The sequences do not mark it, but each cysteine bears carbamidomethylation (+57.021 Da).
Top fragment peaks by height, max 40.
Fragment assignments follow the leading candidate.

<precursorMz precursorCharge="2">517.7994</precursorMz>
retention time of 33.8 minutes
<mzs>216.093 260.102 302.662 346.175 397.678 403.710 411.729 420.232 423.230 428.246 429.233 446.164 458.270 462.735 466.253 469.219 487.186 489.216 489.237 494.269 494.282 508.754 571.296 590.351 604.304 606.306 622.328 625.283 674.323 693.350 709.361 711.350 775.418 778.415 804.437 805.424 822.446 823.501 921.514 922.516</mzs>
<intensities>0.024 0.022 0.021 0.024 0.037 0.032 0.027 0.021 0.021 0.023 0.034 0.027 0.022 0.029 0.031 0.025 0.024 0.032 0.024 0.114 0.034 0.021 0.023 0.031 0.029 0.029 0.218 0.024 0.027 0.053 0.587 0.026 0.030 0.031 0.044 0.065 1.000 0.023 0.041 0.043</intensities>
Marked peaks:
302.662	y5-H2O 2+
346.175	y6-H2O 2+
411.729	y7 2+
423.230	y3
494.269	y4
622.328	y5
709.361	y6
804.437	y7-H2O
805.424	y7-NH3
822.446	y7
921.514	y8
922.516	y8 isotope
Peptide: LVLSQAFTR, probability 99%
Mass error: -7.5 ppm | Matched intensity: 74% | Bond coverage: 6 of 8 | Protein match: DNA-binding transcriptional regulator NtrC (ntrC, A0A0H3C8A1) | Protein positions: 19-27 | Species: Caulobacter vibrioides | Neutral mass: 1033.584 Da | Residues the ladder does not order: F7-R9

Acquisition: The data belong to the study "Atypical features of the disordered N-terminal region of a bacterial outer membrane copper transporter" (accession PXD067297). Sampled organism(s): Caulobacter vibrioides NA1000. Experimental condition: strain: NA1000; medium: PYE. Peptides were generated by digestion with trypsin. The instrument used was timsTOF Pro.